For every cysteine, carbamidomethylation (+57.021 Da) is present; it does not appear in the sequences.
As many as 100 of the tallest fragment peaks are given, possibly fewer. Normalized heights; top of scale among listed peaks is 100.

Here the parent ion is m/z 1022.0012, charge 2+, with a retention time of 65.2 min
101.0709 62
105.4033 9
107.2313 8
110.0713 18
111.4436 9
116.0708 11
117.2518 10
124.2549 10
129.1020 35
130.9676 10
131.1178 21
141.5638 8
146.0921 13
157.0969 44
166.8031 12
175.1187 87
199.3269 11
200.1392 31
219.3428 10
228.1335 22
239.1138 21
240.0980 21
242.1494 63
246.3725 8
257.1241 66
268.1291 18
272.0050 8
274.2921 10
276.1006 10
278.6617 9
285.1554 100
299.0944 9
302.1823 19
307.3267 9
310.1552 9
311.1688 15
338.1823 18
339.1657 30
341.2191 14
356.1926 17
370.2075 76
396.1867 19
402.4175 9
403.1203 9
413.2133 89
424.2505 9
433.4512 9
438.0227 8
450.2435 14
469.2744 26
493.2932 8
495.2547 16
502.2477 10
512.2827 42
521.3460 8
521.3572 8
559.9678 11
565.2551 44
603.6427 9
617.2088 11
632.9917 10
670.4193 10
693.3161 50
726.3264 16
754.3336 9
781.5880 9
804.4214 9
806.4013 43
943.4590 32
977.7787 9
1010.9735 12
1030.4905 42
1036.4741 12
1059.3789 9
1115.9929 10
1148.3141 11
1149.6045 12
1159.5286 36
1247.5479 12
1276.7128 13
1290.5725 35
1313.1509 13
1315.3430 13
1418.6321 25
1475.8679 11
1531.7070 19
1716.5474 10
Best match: (+43.01)-LQQVLQMESHIQSTSDR
Certainty: 99%
Lower-ranked matches: none found
Chemical formula: C83H139N27O31S | Theoretical neutral mass: 2041.9851 Da | Mass error: +1.3 ppm | Explained intensity: 60% | Taxon: Homo sapiens
Fragment assignments:
y1	175.1187
y5	565.2551
y6	693.3161
y7	806.4013
y8	943.4590
y9	1030.4905
y10	1159.5286
y11	1290.5725
y12	1418.6321
y13	1531.7070
b1	157.0969
b2	285.1554
b3	413.2133
b4	512.2827
b2-NH3	268.1291
b3-NH3	396.1867
b4-NH3	495.2547
a1	129.1020
internal QV-CO	200.1392
internal QV	228.1335
internal LQ	242.1494
internal QQ	257.1241
internal SHI	338.1823
internal QVL	341.2191
internal QQV	356.1926
internal QQVL	469.2744
imm. Q	101.0709
imm. H	110.0713

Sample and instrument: Organism(s): Homo sapiens. enzyme=trypsin. How were the ions fragmented? By HCD.